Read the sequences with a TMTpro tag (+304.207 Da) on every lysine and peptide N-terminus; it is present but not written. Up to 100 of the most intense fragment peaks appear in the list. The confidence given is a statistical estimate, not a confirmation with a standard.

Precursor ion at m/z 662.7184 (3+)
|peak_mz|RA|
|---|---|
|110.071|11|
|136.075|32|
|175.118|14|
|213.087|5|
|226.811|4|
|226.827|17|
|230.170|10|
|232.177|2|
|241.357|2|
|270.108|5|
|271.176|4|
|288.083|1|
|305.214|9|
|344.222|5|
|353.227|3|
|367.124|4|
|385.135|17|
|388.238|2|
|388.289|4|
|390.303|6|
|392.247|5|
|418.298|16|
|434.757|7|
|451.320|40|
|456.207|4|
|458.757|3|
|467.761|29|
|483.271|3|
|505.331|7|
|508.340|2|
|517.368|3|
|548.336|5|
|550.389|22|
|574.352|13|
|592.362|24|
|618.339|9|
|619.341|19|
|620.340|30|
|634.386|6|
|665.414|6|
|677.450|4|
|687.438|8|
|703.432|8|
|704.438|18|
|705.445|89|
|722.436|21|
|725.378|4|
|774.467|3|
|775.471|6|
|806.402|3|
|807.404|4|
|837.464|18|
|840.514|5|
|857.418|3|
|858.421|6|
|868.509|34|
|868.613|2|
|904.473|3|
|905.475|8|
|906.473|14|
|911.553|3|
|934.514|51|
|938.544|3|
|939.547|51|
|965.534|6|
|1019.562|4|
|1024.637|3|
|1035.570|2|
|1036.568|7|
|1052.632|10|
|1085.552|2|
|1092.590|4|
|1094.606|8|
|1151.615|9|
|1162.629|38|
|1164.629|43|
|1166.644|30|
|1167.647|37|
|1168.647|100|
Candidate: SLSLYAIPDGDVK, probability 0.99
PTMs: only the fixed ones
Formula: C78[13C]14H150N16[15N]4O27
Share of listed intensity explained: 48%
Cleavages seen: 12 of 12
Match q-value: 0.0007
Cleavage: one end was not made by the enzyme
Order taken from the database: none
Fragment matches: y1 = 451.32, y2 = 550.39, y3 = 665.41, y4 = 722.44, y5 = 837.46, y6 = 934.51, y6++ = 467.76, b1 = 392.25, b2 = 505.33, b3 = 592.36, b4 = 705.45, b5 = 868.51, b6 = 939.55, b7 = 1052.63, y6-H2O++ = 458.76, b3-H2O = 574.35, b4-H2O = 687.44, a4 = 677.45, a5 = 840.51, a6 = 911.55, a7 = 1024.64, internal PD = 213.09, internal PDG = 270.11, internal DGD = 288.08, internal PDGD = 385.14, immonium Y = 136.08, whole tag = 305.21

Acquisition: The digestion used trypsin. The mass spectrometer used for acquisition was Orbitrap Fusion Lumos.